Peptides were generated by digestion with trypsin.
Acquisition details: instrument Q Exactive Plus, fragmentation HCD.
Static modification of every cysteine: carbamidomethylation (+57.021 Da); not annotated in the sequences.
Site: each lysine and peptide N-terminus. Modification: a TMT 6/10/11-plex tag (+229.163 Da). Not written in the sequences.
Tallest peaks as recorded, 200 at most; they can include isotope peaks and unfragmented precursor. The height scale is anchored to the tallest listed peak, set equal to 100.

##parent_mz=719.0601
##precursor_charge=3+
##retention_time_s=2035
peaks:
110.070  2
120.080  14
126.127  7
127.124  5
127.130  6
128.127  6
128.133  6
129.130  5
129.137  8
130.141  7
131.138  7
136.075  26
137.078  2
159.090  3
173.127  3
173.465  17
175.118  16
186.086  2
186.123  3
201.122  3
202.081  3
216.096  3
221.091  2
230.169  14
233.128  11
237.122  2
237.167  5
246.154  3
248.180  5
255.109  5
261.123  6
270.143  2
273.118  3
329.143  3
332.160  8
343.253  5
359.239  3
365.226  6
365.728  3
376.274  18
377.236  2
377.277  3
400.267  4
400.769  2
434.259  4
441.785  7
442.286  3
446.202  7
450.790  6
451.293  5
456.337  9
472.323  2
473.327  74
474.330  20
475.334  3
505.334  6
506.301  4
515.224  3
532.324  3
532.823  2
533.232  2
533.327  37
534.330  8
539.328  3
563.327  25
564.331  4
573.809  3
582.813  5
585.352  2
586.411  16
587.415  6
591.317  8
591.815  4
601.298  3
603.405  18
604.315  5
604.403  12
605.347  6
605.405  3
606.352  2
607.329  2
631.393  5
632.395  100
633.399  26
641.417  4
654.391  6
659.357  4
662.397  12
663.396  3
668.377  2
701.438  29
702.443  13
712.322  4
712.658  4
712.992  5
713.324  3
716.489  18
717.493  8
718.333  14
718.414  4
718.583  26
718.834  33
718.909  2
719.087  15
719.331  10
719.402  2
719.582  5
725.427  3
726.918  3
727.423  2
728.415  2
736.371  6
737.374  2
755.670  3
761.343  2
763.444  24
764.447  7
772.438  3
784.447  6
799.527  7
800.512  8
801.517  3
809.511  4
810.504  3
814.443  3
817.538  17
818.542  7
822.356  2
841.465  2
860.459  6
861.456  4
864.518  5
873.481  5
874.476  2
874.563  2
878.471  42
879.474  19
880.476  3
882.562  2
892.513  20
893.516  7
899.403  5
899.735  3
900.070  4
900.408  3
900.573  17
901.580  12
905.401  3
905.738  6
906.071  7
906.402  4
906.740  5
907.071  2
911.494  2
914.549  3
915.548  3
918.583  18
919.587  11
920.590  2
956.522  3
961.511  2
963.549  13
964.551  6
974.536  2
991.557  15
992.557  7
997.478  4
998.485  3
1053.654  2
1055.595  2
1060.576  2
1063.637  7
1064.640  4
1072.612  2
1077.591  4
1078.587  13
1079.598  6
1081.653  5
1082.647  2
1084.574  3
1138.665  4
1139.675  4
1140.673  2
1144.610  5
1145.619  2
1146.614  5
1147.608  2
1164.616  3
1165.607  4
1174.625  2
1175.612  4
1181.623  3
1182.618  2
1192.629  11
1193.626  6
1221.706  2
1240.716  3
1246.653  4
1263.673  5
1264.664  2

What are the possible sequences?
FGVVPYANSLDTVGFLAR - 99%

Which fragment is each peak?
immonium F = 120.08, reporter ion = 126.13, reporter ion = 127.12, reporter ion = 127.13, reporter ion = 128.13, reporter ion = 128.13, reporter ion = 129.13, reporter ion = 129.14, reporter ion = 130.14, reporter ion = 131.14, immonium Y = 136.08, immonium Y isotope = 137.08, int SL-CO = 173.13, y1 = 175.12, int AN = 186.09, int SL = 201.12, int NS = 202.08, tag ion = 230.17, int PY-CO = 233.13, y2 = 246.15, int ANS-H2O = 255.11, int PY = 261.12, int ANS = 273.12, int PYA = 332.16, y3 = 359.24, b1 = 377.24, b2 = 434.26, int PYAN = 446.20, a3 = 505.33, int PYANS = 533.23, b3 = 533.33, b3 isotope = 534.33, y5 = 563.33, y5 isotope = 564.33, a4 = 604.40, a4 isotope = 605.41, b4 = 632.40, b4 isotope = 633.40, y6 = 662.40, y6 isotope = 663.40, y7 = 763.44, y7 isotope = 764.45, y8-H2O = 860.46, y8-H2O isotope = 861.46, a6 = 864.52, y8 = 878.47, y8 isotope = 879.47, y8 2nd isotope = 880.48, b6 = 892.51, b6 isotope = 893.52, b7 = 963.55, b7 isotope = 964.55, y9-NH3 = 974.54, y9 = 991.56, y9 isotope = 992.56, b8 = 1077.59, y10 = 1078.59, y10 isotope = 1079.60, b9-H2O = 1146.61, b9-H2O isotope = 1147.61, b9 = 1164.62, y11-H2O = 1174.63, y11-NH3 = 1175.61, y11 = 1192.63, y11 isotope = 1193.63, y12 = 1263.67

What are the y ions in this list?
y1, y2, y3, y5, y6, y7, y8, y9, y10, y11 and y12.

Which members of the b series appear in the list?
b1, b2, b3, b4, b6, b7, b8 and b9.